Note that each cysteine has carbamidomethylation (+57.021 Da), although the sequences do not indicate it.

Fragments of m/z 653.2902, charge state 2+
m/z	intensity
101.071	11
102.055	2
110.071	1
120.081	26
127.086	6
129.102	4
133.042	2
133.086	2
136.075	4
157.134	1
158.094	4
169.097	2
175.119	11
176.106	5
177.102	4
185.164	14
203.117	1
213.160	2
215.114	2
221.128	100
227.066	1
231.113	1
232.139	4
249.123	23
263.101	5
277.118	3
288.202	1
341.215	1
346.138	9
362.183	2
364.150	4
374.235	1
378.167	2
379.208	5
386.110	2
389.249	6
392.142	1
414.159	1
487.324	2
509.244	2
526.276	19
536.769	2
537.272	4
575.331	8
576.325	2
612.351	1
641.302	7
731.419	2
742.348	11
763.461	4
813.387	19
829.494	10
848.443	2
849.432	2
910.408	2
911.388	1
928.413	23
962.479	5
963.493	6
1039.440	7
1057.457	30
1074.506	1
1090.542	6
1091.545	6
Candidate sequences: {"TFEDATDFFGR": 0.99}
Modified residues: none
Molecular formula: C59H80N14O20
Monoisotopic mass: 1304.5673 Da
Error: -1.1 ppm
Explained intensity: 70%
Cleavages seen: 9 of 10
Taxon: Homo sapiens
Observed mass: 1304.566 Da
Order not shown by the fragments: T1-F2
Annotated peaks:
101.071	11	?
102.055	2	Imm-E
110.071	1	?
120.081	26	Imm-F
127.086	6	?
129.102	4	?
133.042	2	?
133.086	2	?
136.075	4	?
157.134	1	?
158.094	4	y1-NH3
169.097	2	?
175.119	11	y1
176.106	5	?
177.102	4	?
185.164	14	?
203.117	1	?
213.160	2	?
215.114	2	y2-NH3
221.128	100	a2
227.066	1	?
231.113	1	b2-H2O
232.139	4	y2
249.123	23	b2
263.101	5	int. DF
277.118	3	int. FE
288.202	1	?
341.215	1	?
346.138	9	int. TDF-H2O
362.183	2	y3-NH3
364.150	4	int. TDF
374.235	1	?
378.167	2	b3
379.208	5	y3
386.110	2	?
389.249	6	?
392.142	1	int. FED
414.159	1	?
487.324	2	?
509.244	2	y4-NH3
526.276	19	y4
536.769	2	?
537.272	4	?
575.331	8	?
576.325	2	?
612.351	1	?
641.302	7	y5
731.419	2	?
742.348	11	y6
763.461	4	?
813.387	19	y7
829.494	10	?
848.443	2	?
849.432	2	?
910.408	2	y8-H2O
911.388	1	y8-NH3
928.413	23	y8
962.479	5	?
963.493	6	?
1039.440	7	y9-H2O
1057.457	30	y9
1074.506	1	?
1090.542	6	?
1091.545	6	?

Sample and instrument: Sample from Homo sapiens. Conditions of this sample: run type: fraction series; strain: HCCLM3; material: cells; health: hepatocellular carcinoma; method: Q Exactive, data-dependent LC-MS/MS. Fragmentation was done with HCD.